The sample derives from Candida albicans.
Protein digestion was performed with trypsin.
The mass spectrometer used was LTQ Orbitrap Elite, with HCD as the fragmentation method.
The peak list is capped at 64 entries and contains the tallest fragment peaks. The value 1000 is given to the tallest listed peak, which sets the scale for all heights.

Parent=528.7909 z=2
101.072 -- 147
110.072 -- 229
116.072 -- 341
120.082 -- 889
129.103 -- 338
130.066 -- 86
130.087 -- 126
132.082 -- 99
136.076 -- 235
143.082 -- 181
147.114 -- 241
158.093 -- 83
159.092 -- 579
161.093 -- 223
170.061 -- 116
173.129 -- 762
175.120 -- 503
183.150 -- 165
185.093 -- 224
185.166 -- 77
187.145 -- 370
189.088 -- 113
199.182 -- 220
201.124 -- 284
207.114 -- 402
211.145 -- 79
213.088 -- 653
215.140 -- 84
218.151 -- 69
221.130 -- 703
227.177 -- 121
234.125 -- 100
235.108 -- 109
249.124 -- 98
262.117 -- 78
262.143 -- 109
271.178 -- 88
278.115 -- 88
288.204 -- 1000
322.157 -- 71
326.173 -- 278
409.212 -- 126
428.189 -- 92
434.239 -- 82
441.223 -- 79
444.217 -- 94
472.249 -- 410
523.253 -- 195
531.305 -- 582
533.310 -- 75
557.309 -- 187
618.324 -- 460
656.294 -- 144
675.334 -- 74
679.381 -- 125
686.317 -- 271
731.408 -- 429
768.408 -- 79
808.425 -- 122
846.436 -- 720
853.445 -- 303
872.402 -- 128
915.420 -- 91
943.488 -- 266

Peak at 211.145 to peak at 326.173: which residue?
The spacing of 115.028 matches aspartate (D), whose residue mass is 115.027.

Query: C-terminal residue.
R, arginine.

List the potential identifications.
* LPDLSQDIR: firm, 99%

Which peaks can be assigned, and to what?
101.072: immonium Q; 158.093: y1-NH3+; 175.120: y1+; 183.150: a2+; 211.145: b2+; 271.178: y2-NH3+; 288.204: y2+; 326.173: b3+; 472.249: y8++; 618.324: y5+; 656.294: PDLSQD internal; 731.408: y6+; 846.436: y7+; 943.488: y8+

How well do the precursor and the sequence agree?
That is an error of +5.8 ppm, since the calculated m/z is 528.7878.

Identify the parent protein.
Uncharacterized protein (CAALFM_C102890CA, Q5AI75), residues 108 to 116.

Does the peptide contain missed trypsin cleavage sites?
No.